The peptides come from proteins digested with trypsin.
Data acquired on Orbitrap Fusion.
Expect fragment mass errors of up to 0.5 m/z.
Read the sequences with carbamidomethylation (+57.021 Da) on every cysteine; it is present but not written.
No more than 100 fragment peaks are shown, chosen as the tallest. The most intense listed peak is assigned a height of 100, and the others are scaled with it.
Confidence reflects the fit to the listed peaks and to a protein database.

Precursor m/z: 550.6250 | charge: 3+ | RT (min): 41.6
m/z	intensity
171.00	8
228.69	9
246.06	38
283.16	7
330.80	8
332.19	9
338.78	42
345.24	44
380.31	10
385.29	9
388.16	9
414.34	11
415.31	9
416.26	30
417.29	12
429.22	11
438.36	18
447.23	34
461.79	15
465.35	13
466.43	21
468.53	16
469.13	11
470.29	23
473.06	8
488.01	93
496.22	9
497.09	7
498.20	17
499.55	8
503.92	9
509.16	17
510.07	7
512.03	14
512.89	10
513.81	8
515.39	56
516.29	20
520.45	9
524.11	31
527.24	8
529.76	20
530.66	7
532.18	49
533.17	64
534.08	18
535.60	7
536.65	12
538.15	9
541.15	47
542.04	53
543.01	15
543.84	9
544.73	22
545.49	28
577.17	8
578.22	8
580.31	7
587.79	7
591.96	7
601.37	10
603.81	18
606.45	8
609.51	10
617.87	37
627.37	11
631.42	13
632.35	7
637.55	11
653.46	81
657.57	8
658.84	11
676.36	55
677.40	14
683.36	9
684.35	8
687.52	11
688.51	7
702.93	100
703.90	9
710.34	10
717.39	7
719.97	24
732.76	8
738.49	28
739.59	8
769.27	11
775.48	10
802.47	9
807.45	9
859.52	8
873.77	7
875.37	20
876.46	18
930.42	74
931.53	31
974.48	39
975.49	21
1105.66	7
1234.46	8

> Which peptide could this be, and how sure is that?
LGDVIETFVMEAVAR, 0.99

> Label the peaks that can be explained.
* 246.06 = y_2
* 338.78 = y_6(2+)
* 345.24 = y_3
* 385.29 = b_4
* 388.16 = y_7(2+)
* 416.26 = y_4
* 417.29 = y_4 M+1
* 429.22 = b_8-18(2+)
* 438.36 = b_8(2+)
* 461.79 = y_8(2+)
* 470.29 = a_5
* 488.01 = b_9(2+)
* 498.20 = b_5
* 527.24 = y_5-18
* 617.87 = b_11(2+)
* 627.37 = b_6
* 653.46 = b_12(2+)
* 676.36 = y_6
* 677.40 = y_6 M+1
* 683.36 = y_12(2+)
* 702.93 = b_13(2+)
* 710.34 = b_7-18
* 738.49 = b_14(2+)
* 775.48 = y_7
* 875.37 = b_8
* 974.48 = b_9
* 975.49 = b_9 M+1
* 1105.66 = b_10

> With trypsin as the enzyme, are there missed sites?
It has none.

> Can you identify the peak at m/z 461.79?
Identity of m/z 461.79: y_8(2+) - the last 8 residues (FVMEAVAR), charge 2+.